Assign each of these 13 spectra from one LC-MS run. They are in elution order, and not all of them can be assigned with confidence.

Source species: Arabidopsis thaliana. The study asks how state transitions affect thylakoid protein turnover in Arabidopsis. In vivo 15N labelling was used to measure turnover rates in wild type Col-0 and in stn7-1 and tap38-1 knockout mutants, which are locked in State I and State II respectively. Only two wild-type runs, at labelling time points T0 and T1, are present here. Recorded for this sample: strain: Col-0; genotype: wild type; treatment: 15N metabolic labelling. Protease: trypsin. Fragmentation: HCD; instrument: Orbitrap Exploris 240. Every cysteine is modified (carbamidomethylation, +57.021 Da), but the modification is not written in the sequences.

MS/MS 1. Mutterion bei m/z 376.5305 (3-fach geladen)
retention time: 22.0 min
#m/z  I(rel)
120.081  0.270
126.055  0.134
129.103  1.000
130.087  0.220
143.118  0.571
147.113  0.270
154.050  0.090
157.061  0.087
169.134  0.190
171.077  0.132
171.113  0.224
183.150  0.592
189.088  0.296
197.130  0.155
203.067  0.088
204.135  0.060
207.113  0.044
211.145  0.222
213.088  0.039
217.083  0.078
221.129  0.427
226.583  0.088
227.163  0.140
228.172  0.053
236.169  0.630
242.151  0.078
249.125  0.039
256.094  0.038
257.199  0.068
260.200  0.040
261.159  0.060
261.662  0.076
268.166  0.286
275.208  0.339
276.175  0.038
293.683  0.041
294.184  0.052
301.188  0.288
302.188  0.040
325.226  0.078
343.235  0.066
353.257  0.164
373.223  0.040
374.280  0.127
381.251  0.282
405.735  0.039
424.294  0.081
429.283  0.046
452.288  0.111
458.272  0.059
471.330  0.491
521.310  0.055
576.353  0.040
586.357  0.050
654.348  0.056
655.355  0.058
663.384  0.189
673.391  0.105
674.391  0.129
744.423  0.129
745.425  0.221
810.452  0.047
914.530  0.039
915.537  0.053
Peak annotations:
147.113  y(1)+ +K
204.135  y(2)+ +G
301.188  y(3)+ +P
429.283  y(4)+ +K
576.353  y(5)+ +F
663.384  y(6)+ +S
810.452  y(7)+ +F
217.083  b(2)+ +SE
129.103  y(1)-H2O+
130.087  y(1)-NH3+
189.088  a(2)+
120.081  Imm-F
Peptide: SETFSFKPGK
Estimated confidence: confident
Cleavages seen: 8 of 9

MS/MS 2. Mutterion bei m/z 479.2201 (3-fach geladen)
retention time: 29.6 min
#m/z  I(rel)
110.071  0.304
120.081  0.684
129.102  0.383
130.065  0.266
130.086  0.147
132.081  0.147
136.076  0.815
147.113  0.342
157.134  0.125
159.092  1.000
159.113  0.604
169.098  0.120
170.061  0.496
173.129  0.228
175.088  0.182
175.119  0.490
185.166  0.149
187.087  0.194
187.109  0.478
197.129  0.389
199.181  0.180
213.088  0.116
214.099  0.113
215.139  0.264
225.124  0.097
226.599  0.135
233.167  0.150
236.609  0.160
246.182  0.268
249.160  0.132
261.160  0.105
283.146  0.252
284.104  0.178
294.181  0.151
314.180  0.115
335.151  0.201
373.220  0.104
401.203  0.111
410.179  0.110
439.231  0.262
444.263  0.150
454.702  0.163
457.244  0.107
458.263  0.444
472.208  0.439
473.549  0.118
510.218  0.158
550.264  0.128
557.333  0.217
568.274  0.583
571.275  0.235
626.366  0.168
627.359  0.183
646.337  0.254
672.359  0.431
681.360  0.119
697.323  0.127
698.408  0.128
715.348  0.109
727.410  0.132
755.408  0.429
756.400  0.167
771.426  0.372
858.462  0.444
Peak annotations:
175.119  y(1)+ +R
335.151  y(2)+ +C
472.208  y(3)+ +H
236.609  y(3)++
571.275  y(4)+ +V
454.702  y(7)++ +AE(+23.96)I
568.274  y(9)++ +VQ
410.179  y(6)-H2O++
510.218  y(8)-NH3++
284.104  b(2)-NH3+
473.549  precursor-NH3+++
110.071  Imm-H
159.092  Imm-W
Peptide: WNVQAEIVHCR, carrying an aluminium ion in place of three protons (+23.958 Da) at an undetermined site
Estimated confidence: probable

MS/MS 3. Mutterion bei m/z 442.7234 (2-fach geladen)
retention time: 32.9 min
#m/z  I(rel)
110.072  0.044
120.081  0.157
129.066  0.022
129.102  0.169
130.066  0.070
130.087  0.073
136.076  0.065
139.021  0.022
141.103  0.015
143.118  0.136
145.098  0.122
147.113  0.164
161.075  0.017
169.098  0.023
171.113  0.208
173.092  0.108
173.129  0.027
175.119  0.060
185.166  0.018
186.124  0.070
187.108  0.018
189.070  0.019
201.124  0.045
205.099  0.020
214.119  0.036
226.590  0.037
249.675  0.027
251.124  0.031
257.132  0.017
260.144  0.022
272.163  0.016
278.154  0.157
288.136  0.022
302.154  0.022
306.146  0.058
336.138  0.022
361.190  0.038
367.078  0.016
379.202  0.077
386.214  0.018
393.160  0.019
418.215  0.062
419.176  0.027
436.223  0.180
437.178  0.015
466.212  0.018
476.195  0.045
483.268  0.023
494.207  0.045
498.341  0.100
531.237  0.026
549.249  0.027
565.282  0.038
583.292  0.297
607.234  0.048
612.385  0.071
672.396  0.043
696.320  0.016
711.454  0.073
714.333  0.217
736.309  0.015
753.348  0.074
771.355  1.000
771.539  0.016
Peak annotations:
147.113  y(1)+ +K
278.154  y(2)+ +M
379.202  y(3)+ +T
436.223  y(4)+ +G
583.292  y(5)+ +F
714.333  y(6)+ +M
771.355  y(7)+ +G
171.113  b(2)+ +IG
302.154  b(3)+ +M
129.102  y(1)-H2O+
130.087  y(1)-NH3+
260.144  y(2)-H2O+
361.190  y(3)-H2O+
418.215  y(4)-H2O+
565.282  y(5)-H2O+
696.320  y(6)-H2O+
753.348  y(7)-H2O+
143.118  a(2)+
161.075  internal GM-CO
189.070  internal GM
205.099  internal FG
288.136  internal FGT-H2O
306.146  internal FGT
336.138  internal GMF
393.160  internal GMFG
120.081  Imm-F
Peptide: IGMFGTMK
Estimated confidence: confident
Cleavages seen: 7 of 7

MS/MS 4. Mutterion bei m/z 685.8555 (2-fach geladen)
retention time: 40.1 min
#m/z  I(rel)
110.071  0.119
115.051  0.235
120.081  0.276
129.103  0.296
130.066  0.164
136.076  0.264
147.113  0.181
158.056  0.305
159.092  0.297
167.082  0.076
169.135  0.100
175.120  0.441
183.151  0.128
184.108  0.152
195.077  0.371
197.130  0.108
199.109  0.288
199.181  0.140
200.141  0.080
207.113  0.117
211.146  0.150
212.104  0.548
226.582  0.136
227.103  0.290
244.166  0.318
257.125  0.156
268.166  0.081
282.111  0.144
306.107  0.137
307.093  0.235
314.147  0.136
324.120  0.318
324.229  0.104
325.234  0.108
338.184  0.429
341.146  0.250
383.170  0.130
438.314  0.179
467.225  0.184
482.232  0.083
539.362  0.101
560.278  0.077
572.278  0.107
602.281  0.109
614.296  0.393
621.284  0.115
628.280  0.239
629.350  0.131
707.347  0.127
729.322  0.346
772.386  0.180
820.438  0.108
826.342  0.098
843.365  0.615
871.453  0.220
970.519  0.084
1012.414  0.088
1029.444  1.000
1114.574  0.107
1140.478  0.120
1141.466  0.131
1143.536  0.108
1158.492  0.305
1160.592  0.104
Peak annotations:
147.113  y(1)+ +K
244.166  y(2)+ +P
602.281  y(5)+ +DQD
772.386  y(7)+ +AV
871.453  y(8)+ +V
970.519  y(9)+ +V
1114.574  y(11)+ +GS
158.056  b(1)+ +(+43.01)-N
257.125  b(2)+ +V
314.147  b(3)+ +G
129.103  y(1)-H2O+
383.170  b(4)-H2O+
482.232  b(5)-H2O+
Peptide: (+43.01)-NVGSVVAVDQDPK
Estimated confidence: probable
Cleavages seen: 9 of 12

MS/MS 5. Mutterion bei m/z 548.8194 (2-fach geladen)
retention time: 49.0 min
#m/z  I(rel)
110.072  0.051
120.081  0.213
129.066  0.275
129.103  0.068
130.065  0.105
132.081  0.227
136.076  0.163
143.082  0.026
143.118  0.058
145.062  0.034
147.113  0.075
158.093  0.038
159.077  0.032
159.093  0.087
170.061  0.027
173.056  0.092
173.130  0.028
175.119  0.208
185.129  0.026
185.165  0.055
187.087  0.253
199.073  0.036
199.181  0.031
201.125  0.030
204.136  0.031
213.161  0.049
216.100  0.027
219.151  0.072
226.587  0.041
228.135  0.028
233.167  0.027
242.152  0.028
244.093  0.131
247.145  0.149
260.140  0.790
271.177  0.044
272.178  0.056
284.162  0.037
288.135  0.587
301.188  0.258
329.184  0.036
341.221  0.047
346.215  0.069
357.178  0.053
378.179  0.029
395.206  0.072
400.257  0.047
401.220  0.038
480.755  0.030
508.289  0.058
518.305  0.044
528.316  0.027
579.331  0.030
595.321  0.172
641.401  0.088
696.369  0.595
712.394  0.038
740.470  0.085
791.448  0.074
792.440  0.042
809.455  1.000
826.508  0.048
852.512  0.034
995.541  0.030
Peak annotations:
147.113  y(1)+ +K
204.136  y(2)+ +G
301.188  y(3)+ +P
400.257  y(4)+ +V
528.316  y(5)+ +Q
641.401  y(6)+ +L
740.470  y(7)+ +V
173.056  b(2)+ +N(+0.98)G
244.093  b(3)+ +A
357.178  b(4)+ +L
129.103  y(1)-H2O+
284.162  y(3)-NH3+
145.062  a(2)+
216.100  a(3)+
329.184  a(4)+
Peptide: N(+0.98)GALVLQVPGK
Estimated confidence: probable
Cleavages seen: 9 of 10

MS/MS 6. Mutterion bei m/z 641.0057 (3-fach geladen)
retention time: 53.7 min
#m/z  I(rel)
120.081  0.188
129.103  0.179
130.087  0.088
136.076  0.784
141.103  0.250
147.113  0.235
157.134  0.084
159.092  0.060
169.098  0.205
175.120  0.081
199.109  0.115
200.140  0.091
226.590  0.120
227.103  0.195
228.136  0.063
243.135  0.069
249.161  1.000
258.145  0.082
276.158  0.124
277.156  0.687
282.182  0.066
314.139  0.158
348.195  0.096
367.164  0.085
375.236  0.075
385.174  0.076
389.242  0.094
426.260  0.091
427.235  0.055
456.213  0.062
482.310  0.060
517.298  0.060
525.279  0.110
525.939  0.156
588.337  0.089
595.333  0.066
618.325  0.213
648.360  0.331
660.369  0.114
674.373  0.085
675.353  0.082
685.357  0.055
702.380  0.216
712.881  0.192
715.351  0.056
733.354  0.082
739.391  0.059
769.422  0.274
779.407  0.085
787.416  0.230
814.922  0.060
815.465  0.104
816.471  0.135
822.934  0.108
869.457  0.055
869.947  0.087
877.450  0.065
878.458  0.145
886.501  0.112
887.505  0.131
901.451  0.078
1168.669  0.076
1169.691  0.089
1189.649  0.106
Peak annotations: nothing assigned
Peptide: unassigned

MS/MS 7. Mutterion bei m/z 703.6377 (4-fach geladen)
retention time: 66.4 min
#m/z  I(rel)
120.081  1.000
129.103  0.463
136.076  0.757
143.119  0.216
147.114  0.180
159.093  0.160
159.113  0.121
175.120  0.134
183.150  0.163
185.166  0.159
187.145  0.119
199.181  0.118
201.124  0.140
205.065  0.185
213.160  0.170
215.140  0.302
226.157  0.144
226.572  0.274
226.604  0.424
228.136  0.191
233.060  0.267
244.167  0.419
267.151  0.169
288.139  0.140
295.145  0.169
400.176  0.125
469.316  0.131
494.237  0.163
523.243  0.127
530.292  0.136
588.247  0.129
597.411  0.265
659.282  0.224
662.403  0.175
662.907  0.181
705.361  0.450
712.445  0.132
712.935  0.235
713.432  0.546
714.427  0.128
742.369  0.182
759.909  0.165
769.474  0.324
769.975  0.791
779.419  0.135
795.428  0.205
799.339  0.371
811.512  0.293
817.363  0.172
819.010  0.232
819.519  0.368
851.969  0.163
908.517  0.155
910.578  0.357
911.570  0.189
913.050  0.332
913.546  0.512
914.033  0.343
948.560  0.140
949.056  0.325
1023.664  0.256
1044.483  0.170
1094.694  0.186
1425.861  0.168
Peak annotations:
147.114  y(1)+ +K
244.167  y(2)+ +P
469.316  y(4)+ +PK
597.411  y(5)+ +K
712.445  y(6)+ +D
811.512  y(7)+ +V
910.578  y(8)+ +V
1023.664  y(9)+ +I
1094.694  y(10)+ +A
662.403  y(12)++ +TQ
712.935  y(13)++ +T
769.474  y(14)++ +L
819.010  y(15)++ +V
913.050  y(17)++ +GM
948.560  y(18)++ +A
588.247  b(5)+
659.282  b(6)+ +A
817.363  b(8)+ +AS
1044.483  b(11)+ +VAG
129.103  y(1)-H2O+
226.157  y(2)-H2O+
799.339  b(8)-H2O+
228.136  internal VAG
288.139  internal GMV
662.907  y(12)++ isotope
913.546  y(17)++ isotope
Peptide: CALQN(+0.98)AASVAGMVLTTQAIVVDKPKPK
Estimated confidence: possible
Next best: CALQ(+0.98)NAASVAGMVLTTQAIVVDKPKPK (possible)
Localization is not certain.

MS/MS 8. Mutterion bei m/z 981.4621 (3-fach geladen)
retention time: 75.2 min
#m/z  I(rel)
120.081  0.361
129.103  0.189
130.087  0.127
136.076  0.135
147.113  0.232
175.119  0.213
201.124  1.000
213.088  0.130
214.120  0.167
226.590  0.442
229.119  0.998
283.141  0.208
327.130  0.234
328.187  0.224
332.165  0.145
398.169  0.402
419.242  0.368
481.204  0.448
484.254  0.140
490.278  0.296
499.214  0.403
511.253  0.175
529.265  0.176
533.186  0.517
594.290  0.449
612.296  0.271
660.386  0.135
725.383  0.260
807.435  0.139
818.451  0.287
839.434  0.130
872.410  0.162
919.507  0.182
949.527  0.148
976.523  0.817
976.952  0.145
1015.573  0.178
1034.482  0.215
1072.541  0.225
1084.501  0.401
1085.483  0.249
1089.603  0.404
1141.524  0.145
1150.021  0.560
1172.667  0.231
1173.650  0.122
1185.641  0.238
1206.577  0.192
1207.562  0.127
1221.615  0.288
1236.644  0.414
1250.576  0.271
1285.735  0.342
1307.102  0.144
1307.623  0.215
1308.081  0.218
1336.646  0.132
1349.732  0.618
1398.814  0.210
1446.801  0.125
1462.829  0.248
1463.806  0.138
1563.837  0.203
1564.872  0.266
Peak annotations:
147.113  y(1)+ +K
807.435  y(6)+
1221.615  y(10)+
1336.646  y(11)+ +D
1084.501  y(18)++
1150.021  y(19)++ +M
1206.577  y(20)++ +I
1307.102  y(22)++ +NS
229.119  b(2)+ +DL
328.187  b(3)+ +V
529.265  b(5)+ +NS
129.103  y(1)-H2O+
130.087  y(1)-NH3+
511.253  b(5)-H2O+
201.124  a(2)+
332.165  internal SIM
120.081  Imm-F
Peptide: DLVNSIMTDCDINLDGELDREEFVK with an M+2 precursor
Estimated confidence: probable
Cleavages seen: 9 of 24

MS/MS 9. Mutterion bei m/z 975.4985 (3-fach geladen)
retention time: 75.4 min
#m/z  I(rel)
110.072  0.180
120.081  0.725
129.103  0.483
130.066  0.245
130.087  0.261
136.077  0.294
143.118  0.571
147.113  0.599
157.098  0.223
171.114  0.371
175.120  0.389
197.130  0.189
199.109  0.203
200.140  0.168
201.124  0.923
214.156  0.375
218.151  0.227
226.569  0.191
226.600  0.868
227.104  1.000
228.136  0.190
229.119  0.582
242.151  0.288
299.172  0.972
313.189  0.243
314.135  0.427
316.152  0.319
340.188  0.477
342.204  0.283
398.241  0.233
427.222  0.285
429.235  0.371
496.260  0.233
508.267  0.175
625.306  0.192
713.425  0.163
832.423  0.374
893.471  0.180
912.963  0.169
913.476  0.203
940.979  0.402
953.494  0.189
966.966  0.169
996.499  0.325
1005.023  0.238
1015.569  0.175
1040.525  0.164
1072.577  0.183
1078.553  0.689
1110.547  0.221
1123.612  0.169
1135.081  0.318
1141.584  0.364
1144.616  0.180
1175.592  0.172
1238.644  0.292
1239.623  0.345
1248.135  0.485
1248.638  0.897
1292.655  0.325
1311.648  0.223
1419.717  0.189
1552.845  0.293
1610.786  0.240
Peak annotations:
147.113  y(1)+ +K
218.151  y(2)+ +A
496.260  y(4)+ +FM
625.306  y(5)+ +E
1238.644  y(11)+
940.979  y(17)++
1005.023  y(18)++ +Q
1078.553  y(19)++ +F
1135.081  y(20)++ +I
1248.135  y(22)++ +PE
229.119  b(2)+ +ID
342.204  b(3)+ +I
429.235  b(4)+ +S
129.103  y(1)-H2O+
130.087  y(1)-NH3+
200.140  y(2)-H2O+
996.499  y(18)-NH3++
1239.623  y(22)-NH3++
1141.584  b(21)-NH3++
201.124  a(2)+
314.135  internal SPE
316.152  internal DIS
340.188  internal PEI
427.222  internal ISPE
120.081  Imm-F
1248.638  y(22)++ isotope
Peptide: IDISPEIFQGTINQESGKVELEFMAK with an M+1 precursor
Estimated confidence: probable
Cleavages seen: 12 of 25

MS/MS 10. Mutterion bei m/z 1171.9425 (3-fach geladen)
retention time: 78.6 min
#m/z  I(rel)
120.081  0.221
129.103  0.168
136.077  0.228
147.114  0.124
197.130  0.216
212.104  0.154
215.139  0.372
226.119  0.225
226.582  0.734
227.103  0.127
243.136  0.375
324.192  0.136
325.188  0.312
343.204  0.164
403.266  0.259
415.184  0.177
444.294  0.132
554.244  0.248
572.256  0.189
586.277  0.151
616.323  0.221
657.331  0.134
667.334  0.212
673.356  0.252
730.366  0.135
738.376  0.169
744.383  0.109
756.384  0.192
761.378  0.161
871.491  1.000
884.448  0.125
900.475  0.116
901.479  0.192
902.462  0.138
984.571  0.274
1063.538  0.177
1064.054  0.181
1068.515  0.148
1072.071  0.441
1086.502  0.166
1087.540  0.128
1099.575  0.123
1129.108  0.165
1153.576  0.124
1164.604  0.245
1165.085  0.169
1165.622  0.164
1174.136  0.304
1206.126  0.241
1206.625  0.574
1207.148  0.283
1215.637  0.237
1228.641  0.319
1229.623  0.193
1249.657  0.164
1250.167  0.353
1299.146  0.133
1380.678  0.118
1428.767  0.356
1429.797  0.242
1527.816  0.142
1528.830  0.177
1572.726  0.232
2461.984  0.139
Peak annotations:
147.114  y(1)+ +K
403.266  y(3)+ +KQ
871.491  y(7)+
984.571  y(8)+ +I
1228.641  y(10)+ +ED
1428.767  y(12)+ +SI
1527.816  y(13)+ +V
1072.071  y(18)++
1129.108  y(19)++ +N
1164.604  y(20)++ +A
1249.657  y(22)++ +AV
243.136  b(2)+ +EL
572.256  b(5)+ +VDD
756.384  b(7)+ +LA
1086.502  b(10)+ +MQA
129.103  y(1)-H2O+
901.479  y(15)-NH3++
1063.538  y(18)-NH3++
324.192  b(3)-H2O+
554.244  b(5)-H2O+
667.334  b(6)-H2O+
738.376  b(7)-H2O+
1068.515  b(10)-H2O+
215.139  a(2)+
212.104  internal NP
226.119  internal PQ
227.103  internal PE
325.188  internal PQV
415.184  internal DDLA
136.077  Imm-Y
1250.167  y(22)++ isotope
1528.830  y(13)+ isotope
Peptide: ELVDDLAMQAVANPQVQYVSIEDIPEEIKQK with an M+1 precursor
Estimated confidence: confident
Cleavages seen: 15 of 30

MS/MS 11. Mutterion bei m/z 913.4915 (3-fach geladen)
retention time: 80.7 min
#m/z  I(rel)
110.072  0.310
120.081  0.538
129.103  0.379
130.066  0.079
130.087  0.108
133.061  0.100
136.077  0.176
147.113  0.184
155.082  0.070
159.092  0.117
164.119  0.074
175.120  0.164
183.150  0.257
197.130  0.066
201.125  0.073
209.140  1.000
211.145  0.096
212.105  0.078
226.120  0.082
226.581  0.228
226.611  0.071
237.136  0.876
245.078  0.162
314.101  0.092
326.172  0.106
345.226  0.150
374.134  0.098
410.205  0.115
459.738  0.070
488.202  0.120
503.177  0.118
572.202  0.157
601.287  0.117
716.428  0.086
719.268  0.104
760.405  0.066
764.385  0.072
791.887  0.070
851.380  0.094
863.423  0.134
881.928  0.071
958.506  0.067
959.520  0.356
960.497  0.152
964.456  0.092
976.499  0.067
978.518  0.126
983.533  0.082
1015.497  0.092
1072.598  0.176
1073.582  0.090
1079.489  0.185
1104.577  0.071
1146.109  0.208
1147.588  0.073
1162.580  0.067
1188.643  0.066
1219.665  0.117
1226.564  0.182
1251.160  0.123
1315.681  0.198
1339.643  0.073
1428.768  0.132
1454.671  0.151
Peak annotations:
175.120  y(1)+ +R
345.226  y(3)+ +GI
958.506  y(8)+
1315.681  y(12)+
1428.768  y(13)+ +L
1146.109  y(20)++
1251.160  y(22)++ +PI
237.136  b(2)+ +HV
209.140  a(2)+
326.172  internal PID
110.072  Imm-H
120.081  Imm-F
136.077  Imm-Y
Peptide: HVPIPIDFYQVLGAQTHFLTDGIR with an M+1 precursor
Estimated confidence: probable
Cleavages seen: 7 of 23

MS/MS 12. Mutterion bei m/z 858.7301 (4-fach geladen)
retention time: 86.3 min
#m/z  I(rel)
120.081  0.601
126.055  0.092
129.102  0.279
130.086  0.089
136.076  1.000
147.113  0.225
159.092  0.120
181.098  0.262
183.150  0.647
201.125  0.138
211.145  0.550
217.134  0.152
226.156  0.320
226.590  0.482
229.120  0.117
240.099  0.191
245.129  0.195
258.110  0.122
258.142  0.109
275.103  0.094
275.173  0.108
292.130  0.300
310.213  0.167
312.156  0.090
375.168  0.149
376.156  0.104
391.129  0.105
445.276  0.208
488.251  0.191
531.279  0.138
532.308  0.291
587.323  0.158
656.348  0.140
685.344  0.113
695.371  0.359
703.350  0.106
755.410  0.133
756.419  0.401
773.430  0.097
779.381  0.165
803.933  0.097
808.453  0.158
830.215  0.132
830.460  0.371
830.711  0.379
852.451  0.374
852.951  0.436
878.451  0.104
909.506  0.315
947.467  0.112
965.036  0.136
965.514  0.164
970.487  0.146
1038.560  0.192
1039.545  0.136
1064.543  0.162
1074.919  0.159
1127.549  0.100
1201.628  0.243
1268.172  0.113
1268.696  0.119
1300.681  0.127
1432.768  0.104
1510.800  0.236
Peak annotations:
147.113  y(1)+ +K
531.279  y(5)+
756.419  y(7)+ +PK
1127.549  y(11)+
755.410  y(15)++
803.933  y(16)++ +P
852.451  y(17)++ +P
965.036  y(19)++ +PK
1268.172  y(24)++
211.145  b(2)+ +LP
129.102  y(1)-H2O+
130.086  y(1)-NH3+
258.142  y(2)-H2O+
183.150  a(2)+
120.081  Imm-F
852.951  y(17)++ isotope
Peptide: LPPFITNLFAFLQPKPPPATIDANAPKPTGEK with an M+1 precursor
Estimated confidence: likely
Next best: LPPFITN(+0.98)LFAFLQPKPPPATIDANAPKPTGEK (unlikely)

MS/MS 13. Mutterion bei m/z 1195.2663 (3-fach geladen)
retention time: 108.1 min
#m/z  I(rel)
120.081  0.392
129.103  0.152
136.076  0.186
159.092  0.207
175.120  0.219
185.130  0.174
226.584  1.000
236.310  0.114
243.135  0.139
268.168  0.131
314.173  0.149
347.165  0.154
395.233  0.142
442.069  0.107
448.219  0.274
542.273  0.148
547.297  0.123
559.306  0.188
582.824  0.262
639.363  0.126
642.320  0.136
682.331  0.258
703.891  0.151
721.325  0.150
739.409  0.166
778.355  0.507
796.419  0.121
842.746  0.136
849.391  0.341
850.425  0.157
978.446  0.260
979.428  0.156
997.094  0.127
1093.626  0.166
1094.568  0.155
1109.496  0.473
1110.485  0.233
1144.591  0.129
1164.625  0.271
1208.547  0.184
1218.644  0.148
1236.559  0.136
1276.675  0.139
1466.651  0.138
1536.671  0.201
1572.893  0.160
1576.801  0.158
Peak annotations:
175.120  y(1)+ +R
347.165  y(3)+ +GD
448.219  y(4)+ +T
721.325  y(6)+ +CI
778.355  y(7)+ +G
849.391  y(8)+ +A
978.446  y(9)+ +E
1208.547  y(11)+ +VM
1536.671  y(14)+ +AEQ
268.168  b(3)+ +GPI
1164.625  b(12)+
1572.893  b(16)-H2O+
314.173  internal ALE
Peptide: GPIQIQSNALAALEAIDIEVAEQVMEAGCITGDR with an M+1 precursor
Estimated confidence: probable
Next best: GPIQIQSNALAALEAIDIEVAEQ(+0.98)VMEAGCITGDR (unlikely)
The extra dalton could be deamidation or an isotope peak.
Cleavages seen: 11 of 33